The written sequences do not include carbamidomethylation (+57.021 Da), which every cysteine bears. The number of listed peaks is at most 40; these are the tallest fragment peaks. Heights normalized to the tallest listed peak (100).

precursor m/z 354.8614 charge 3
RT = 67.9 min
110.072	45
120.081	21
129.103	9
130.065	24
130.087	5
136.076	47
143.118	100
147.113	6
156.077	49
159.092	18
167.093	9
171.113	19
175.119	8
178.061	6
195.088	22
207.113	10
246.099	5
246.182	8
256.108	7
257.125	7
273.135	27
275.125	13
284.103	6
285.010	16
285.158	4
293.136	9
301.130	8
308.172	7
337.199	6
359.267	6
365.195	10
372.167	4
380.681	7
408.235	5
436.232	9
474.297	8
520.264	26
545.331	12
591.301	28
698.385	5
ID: GIGHLTNLTH, 0.55 or something unlisted, 0.45
Matched peaks:
156.077	y1
257.125	y2
698.385	y6
171.113	b2
365.195	b4
143.118	a2
337.199	a4
308.172	internal-IGH
110.072	imm. H

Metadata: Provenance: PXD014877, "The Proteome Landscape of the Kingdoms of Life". A survey of the proteomes of about 100 taxonomically diverse organisms from all kingdoms of life (bacteria, archaea, protists, fungi, plants, animals), measured with one standardized workflow using a microstructured chromatography column. Eukaryotic digests were split into 8 high-pH reversed-phase fractions, while prokaryotes were measured as single runs. The data are used to compare proteome composition across species and to train peptide property prediction. Sample details: organism: Gallus gallus; fraction: high-pH fraction 7. The proteins underwent trypsin digestion. The peptide ions were fragmented by HCD; the mass spectrometer was Q Exactive.